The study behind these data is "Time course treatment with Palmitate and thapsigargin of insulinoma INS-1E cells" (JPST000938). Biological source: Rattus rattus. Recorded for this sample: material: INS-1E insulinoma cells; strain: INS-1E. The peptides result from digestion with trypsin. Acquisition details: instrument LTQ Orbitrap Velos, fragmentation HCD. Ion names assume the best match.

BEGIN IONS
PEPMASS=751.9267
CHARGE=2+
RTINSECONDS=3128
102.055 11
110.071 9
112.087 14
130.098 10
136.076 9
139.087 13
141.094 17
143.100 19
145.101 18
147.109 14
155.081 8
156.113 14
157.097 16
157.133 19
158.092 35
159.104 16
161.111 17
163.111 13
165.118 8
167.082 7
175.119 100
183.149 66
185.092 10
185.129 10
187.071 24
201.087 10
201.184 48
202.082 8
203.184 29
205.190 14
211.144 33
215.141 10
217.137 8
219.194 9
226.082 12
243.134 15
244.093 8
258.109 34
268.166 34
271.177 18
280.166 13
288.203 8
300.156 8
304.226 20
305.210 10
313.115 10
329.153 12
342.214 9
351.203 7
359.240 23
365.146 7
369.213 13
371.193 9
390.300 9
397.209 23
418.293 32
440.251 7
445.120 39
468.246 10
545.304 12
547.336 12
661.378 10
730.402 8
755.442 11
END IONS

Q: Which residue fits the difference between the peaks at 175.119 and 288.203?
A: The spacing of 113.084 matches leucine or isoleucine (L/I), whose residue mass is 113.084.

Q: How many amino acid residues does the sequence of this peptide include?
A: Residues: 11.

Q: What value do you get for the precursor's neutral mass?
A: It comes to 1501.839 Da, via (m/z − 1.00728) × 2.

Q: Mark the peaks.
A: [(102.055, "imm. E"), (112.087, "imm. R-NH3"), (158.092, "y1-NH3"), (175.119, "y1"), (258.109, "internal-GEA"), (268.166, "internal-PLG"), (271.177, "y2-NH3"), (288.203, "y2"), (300.156, "internal-LGE"), (305.210, "cleaved tag"), (342.214, "y3-NH3"), (359.240, "y3"), (371.193, "internal-LGEA"), (390.300, "a1"), (397.209, "internal-PLGE"), (418.293, "b1"), (468.246, "internal-PLGEA"), (545.304, "y5"), (547.336, "b2"), (661.378, "b3"), (730.402, "b4-H2O"), (755.442, "y7")]

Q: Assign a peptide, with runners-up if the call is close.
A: (itraq8)-LENSPLGEALR, very high